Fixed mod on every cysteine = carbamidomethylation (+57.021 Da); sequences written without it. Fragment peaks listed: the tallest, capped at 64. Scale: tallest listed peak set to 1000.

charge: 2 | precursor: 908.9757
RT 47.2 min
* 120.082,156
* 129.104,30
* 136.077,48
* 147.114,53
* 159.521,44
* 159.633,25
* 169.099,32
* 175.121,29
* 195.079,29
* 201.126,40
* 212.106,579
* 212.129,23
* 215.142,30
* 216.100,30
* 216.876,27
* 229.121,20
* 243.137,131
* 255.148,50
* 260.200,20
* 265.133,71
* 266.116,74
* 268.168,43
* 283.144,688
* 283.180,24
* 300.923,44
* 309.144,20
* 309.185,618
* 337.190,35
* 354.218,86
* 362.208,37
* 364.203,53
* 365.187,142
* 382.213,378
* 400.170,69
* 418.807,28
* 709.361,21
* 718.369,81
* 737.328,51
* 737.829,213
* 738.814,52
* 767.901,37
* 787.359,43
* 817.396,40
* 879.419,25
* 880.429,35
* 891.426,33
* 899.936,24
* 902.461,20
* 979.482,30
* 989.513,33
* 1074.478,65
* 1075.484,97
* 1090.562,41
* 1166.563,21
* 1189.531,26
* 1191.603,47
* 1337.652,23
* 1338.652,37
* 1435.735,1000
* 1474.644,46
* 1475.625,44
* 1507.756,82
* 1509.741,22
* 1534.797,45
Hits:
  NPAVPFTTSSLQQEAAR | near certain
Matched intensity: 61% | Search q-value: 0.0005 | Source protein: DNA topoisomerase 1 (topA, A0AAW9K402) | Location: 250-266 | Residues whose order the peaks leave open: N1-P2, P5-F6, S9-A16
Explained peaks:
immonium F 120.082
internal PA 169.099
y1 175.121
b2-NH3 195.079
internal SL 201.126
b2 212.106
a3 255.148
b3-H2O 265.133
b3-NH3 266.116
internal PAV 268.168
b3 283.144
a4 354.218
b4-H2O 364.203
b4-NH3 365.187
b4 382.213
y13++ 718.369
y14++ 767.901
y9 989.513
y10 1090.562
y11 1191.603
y13 1435.735
y14 1534.797

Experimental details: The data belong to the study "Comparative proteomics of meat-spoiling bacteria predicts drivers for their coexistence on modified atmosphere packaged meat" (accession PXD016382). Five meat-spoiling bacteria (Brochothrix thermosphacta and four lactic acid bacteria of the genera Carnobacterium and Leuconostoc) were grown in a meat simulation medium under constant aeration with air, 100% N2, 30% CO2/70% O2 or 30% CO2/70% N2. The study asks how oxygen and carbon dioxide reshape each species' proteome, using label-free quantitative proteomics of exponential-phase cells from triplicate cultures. Experimental condition: material: bacterial cells; medium: meat simulation medium; time: exponential growth phase. The protein sample was treated with trypsin for digestion. The measurements used Q Exactive HF-X as the mass spectrometer and HCD for fragmentation.